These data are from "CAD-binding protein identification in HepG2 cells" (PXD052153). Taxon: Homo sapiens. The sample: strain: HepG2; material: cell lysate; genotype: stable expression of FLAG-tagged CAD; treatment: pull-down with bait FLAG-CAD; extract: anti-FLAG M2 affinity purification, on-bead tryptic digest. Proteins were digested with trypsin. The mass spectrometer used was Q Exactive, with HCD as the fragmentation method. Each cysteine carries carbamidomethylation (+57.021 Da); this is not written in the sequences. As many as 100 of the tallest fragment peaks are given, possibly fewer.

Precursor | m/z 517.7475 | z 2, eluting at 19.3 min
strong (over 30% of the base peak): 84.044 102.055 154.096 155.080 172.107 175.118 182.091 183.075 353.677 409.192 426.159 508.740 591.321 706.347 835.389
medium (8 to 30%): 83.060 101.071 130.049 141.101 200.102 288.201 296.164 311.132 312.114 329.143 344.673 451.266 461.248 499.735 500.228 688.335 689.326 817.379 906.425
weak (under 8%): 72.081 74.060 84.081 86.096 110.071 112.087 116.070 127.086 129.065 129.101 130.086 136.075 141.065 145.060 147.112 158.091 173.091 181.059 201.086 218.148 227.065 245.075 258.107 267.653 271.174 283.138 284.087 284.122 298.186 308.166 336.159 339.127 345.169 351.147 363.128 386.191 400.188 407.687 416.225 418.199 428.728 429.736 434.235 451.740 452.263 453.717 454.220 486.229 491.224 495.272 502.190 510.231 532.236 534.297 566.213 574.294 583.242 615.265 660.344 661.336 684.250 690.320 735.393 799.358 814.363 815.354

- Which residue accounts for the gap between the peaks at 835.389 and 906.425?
  Gap of 71.036 observed, consistent with residue mass 71.037 for alanine (A).

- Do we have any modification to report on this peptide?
  No, nothing to report.

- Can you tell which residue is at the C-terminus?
  That is glutamine (Q).

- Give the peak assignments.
  706.347 y6
835.389 y7
906.425 y8
200.102 b2
329.143 b3
129.065 y1-H2O
130.049 y1-NH3
689.326 y6-NH3
817.379 y7-H2O
182.091 b2-H2O
183.075 b2-NH3
311.132 b3-H2O
312.114 b3-NH3
101.071 a1
172.107 a2
508.740 prec-H2O 2+
84.044 immonium E-H2O
86.096 immonium L/I
102.055 immonium E

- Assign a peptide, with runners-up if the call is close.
  QAEAFLNNQ
P(correct): 90%

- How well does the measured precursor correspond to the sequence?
  The calculated m/z equals 517.7487; accordingly, the error equals -2.3 ppm.

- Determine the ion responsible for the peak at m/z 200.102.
  Peak at m/z 200.102, assigned b2: the first 2 residues (QA), charge 1+.

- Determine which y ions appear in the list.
  y6, y7 and y8.